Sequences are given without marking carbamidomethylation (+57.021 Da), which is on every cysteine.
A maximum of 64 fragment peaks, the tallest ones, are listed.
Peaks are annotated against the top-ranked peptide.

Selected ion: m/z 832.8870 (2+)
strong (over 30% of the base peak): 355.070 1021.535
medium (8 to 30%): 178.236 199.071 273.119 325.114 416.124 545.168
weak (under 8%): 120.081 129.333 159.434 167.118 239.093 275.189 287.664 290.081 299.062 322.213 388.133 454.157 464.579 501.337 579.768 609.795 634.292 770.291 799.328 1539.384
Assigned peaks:
501.34 → y4
1021.54 → y8
199.07 → b2 +[-17.0265]-QS
416.12 → b4 +GC
545.17 → b5 +E
290.08 → int CE
634.29 → int PEYML
Candidates:
* [-17.0265]-QSGCEVPEYMLQLK, probability 90%
PTMs: cyclisation to pyroglutamate on the N-terminus
Elemental formula: C72H113N17O24S2
Share of listed intensity explained: 47%
Bonds covered: 5 of 13
From protein: Probable ATP-dependent RNA helicase DDX52 (LOC113501635, A0A7E5WD11)
Observed mass: 1663.759 Da
Residues the ladder does not order: Q1-S2, G3-C4, P7-M10, L11-K14

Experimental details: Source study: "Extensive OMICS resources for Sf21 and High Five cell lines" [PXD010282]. Organisms in this study: Spodoptera frugiperda and Trichoplusia ni. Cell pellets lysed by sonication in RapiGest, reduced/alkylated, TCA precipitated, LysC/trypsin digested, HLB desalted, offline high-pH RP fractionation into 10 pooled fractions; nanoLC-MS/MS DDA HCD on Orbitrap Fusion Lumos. Conditions of this sample: strain: High Five; material: cells; extract: tryptic peptides, high pH reversed-phase prefractionated; method: MaxQuant Andromeda peak list, HCD FTMS. Proteolysis was carried out with trypsin. The peak lists were processed by MaxQuant, which moves fragments of known charge to their 1+ m/z.